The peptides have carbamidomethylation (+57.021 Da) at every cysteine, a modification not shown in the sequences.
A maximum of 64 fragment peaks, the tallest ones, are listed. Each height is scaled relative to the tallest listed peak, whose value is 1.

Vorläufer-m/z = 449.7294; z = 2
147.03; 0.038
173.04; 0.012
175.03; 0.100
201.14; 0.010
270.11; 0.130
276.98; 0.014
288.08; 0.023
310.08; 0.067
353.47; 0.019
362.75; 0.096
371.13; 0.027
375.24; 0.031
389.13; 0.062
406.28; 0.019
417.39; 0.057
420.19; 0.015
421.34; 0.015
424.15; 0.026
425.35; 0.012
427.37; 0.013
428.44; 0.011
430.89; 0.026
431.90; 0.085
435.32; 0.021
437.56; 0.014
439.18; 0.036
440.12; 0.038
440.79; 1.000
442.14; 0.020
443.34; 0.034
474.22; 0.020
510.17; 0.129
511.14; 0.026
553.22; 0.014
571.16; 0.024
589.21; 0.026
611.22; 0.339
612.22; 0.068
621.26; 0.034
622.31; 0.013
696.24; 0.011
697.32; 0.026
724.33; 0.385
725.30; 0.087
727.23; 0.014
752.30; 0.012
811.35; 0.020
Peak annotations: y2 = 310.08, y3 = 439.18, y4 = 510.17, y5 = 611.22, y6 = 724.33, y6 2+ = 362.75, y7 = 811.35, b2 = 175.03, b3 = 288.08, b4 = 389.13, b6 = 589.21, b7 = 752.30, b3-H2O = 270.11, b4-H2O = 371.13, b6-H2O = 571.16, precursor-H2O 2+ = 440.79, y4 M+1 = 511.14, y5 M+1 = 612.22, y6 M+1 = 725.30
ID: SSLTAEYK
Assignment confidence: very high, 99%
Modified residues: none
Monoisotopic mass: 897.4444 Da
Error: -0.1 ppm
Cleavages seen: 7 of 7
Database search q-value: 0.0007
Peptide ends: one end was not made by the enzyme
Stretches of unproven order: none

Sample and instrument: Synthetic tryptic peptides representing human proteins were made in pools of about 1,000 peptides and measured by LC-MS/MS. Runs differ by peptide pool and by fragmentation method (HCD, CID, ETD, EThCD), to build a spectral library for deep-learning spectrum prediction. Conditions of this sample: run type: standard; material: synthetic tryptic peptide pool. Instrument: Orbitrap Fusion ETD (fragmentation by CID). Fragment masses are of low resolution, good to about 0.5 m/z. No biological sample was used; the peptides were synthesised.